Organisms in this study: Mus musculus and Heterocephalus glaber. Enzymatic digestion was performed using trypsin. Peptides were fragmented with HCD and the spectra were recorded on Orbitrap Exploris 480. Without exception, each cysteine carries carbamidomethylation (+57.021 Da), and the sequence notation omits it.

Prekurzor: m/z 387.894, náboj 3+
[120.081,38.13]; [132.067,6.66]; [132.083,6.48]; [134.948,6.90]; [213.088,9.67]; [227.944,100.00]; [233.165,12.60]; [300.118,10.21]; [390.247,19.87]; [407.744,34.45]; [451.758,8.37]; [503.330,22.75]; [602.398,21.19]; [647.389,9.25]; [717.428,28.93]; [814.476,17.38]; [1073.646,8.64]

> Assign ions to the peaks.
y3 (390.247), y4 (503.330), y5 (602.398), y6 (717.428), y7 (814.476), y7^2+ (407.744), a2 (233.165), internal PD (213.088), internal SPD (300.118), imm F (120.081)

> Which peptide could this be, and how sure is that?
LFSPDVLSKR (0.99)

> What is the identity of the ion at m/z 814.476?
The signal at m/z 814.476 corresponds to y7, namely the last 7 residues (PDVLSKR), charge 1+.

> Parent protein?
Prenylcysteine oxidase 1 (Pcyox1, G5C6V3, Heterocephalus glaber), residues 407 to 416.

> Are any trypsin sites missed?
Missed sites: 1, after K9.

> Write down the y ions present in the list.
y3, y4, y5, y6 and y7.